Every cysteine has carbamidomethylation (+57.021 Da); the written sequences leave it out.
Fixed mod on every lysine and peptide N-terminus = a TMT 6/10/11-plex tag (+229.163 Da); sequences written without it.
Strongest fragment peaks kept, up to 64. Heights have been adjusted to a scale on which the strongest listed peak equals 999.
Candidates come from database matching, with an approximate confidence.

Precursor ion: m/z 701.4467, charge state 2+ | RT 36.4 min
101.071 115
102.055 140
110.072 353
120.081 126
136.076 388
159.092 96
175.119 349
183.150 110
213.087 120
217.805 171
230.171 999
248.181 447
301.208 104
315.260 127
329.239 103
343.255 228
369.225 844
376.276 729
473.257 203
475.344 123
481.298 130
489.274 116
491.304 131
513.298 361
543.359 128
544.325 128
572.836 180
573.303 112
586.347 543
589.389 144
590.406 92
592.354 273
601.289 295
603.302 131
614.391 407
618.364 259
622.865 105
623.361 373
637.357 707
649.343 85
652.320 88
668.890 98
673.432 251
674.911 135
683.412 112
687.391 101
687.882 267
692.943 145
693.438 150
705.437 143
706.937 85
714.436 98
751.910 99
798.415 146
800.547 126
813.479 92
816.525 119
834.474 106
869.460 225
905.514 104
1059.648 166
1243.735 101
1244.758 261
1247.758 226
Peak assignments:
230.171: whole tag
376.276: y_1+
343.255: b_1+
589.389: y_3+
315.260: a_1+
475.344: y_2+
101.071: immonium Q
714.436: b_5+
Peptide: ISGVQVNVK
Confidence in the match: 0.90
Next best: none close
Chemical formula: C57[13C]8H114N14[15N]2O17 | Monoisotopic mass: 1400.8757 Da | Error: +2.2 ppm | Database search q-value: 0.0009 | Protein match: Chromodomain helicase DNA binding protein 2 (Chd2, A0A0G2KA92)

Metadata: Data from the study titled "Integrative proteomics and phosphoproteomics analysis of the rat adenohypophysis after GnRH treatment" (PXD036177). Material from Rattus norvegicus was analysed. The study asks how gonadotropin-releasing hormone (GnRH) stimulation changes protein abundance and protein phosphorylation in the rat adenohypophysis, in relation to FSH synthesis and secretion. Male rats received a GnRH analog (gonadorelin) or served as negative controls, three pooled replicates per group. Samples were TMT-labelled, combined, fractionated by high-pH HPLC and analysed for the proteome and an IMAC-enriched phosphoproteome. Conditions of this sample: material: adenohypophysis; multiplexed conditions: negative control and GnRH (gonadorelin) treated. Peptides were produced with trypsin as the protease. Fragmentation by HCD; spectra measured on Q Exactive HF.